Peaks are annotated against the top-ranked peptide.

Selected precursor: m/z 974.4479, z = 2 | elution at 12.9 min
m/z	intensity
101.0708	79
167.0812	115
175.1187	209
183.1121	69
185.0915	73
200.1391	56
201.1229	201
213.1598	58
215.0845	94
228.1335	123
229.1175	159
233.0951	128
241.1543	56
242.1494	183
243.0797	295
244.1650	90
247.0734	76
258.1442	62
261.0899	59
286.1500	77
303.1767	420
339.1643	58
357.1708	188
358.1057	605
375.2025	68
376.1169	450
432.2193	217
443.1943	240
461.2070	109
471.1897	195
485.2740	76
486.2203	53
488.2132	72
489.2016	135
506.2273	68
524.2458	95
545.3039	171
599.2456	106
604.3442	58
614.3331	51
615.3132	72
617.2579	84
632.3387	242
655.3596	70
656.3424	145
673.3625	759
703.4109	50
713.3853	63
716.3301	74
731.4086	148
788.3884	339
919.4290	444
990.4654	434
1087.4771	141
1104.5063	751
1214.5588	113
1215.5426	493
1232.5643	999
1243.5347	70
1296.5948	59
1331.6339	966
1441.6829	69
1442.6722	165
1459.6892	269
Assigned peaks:
* 175.1187 = y1
* 303.1767 = y2
* 432.2193 = y3
* 545.3039 = y4
* 673.3625 = y5
* 788.3884 = y6
* 919.4290 = y7
* 990.4654 = y8
* 1104.5063 = y9
* 1232.5643 = y10
* 1331.6339 = y11
* 1459.6892 = y12
* 261.0899 = b2
* 376.1169 = b3
* 489.2016 = b4
* 617.2579 = b5
* 716.3301 = b6
* 286.1500 = y2-NH3
* 1087.4771 = y9-NH3
* 1214.5588 = y10-H2O
* 1215.5426 = y10-NH3
* 1441.6829 = y12-H2O
* 1442.6722 = y12-NH3
* 243.0797 = b2-H2O
* 358.1057 = b3-H2O
* 471.1897 = b4-H2O
* 599.2456 = b5-H2O
* 233.0951 = a2
* 461.2070 = a4
* 200.1391 = int(QV-CO)
* 201.1229 = int(DL-CO)
* 228.1335 = int(QV)
* 229.1175 = int(DL)
* 242.1494 = int(LQ)
* 247.0734 = int(MD)
* 486.2203 = int(DQLE)
* 488.2132 = int(MDLQ)
* 101.0708 = imm(Q)
Proposed peptide: EMDLQVQNAMDQLEQR
How sure: 99%
Calculated mass: 1946.8826 Da
Precursor error: -0.7 ppm
Explained intensity: 81%
Bonds covered: 14 of 15
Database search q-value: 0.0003
Residues the ladder does not order: E1-M2

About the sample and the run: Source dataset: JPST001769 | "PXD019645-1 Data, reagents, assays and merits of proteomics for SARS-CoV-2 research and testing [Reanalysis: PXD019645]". Proteins were subjected to digestion with trypsin. Run on Orbitrap Fusion Lumos.